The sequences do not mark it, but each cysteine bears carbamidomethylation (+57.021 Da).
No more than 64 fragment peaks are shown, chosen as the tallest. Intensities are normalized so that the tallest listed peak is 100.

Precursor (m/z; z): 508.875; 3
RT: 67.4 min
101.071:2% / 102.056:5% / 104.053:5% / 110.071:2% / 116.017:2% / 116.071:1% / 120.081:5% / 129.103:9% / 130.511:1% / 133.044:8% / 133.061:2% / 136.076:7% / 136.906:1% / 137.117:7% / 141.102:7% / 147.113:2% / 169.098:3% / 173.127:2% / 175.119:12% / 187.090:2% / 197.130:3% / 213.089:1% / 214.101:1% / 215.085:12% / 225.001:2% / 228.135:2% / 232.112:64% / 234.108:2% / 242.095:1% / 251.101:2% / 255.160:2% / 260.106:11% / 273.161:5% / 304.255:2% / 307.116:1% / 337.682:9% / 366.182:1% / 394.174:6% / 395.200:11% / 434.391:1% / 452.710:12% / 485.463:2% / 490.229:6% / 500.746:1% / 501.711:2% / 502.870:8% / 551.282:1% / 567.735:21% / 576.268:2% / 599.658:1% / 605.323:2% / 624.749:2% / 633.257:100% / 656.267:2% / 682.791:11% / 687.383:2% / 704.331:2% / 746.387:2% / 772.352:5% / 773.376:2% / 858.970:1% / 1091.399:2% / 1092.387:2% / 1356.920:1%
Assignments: y1 +R at 175.12, y4++ +VRD at 273.16, y5++ +E at 337.68, y6++ +N(+0.98) at 395.20, y7++ +D at 452.71, y9++ +DD at 567.74, y10++ +M at 633.26, y11++ +V at 682.79, b2 +CV at 260.11, y6-NH3 at 772.35, y8-NH3++ at 501.71, y10-NH3++ at 624.75, b2-H2O at 242.10, a1 at 133.04, a2 at 232.11, precursor-H2O+++ at 502.87, immonium E at 102.06, immonium M at 104.05
Candidate: CVMDDDN(+0.98)EVRDR (firm)
Chemical formula: C57H93N19O26S2 | Neutral mass: 1523.603 Da | Order taken from the database: V9-D11

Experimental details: Sample source (organism): Homo sapiens. Sample conditions: material: FFPE prostate tissue; extract: whole cell protein extract; method: super-SILAC spike-in, SAX fractionation, Q Exactive. The digest was prepared with trypsin. Peptides were fragmented with HCD.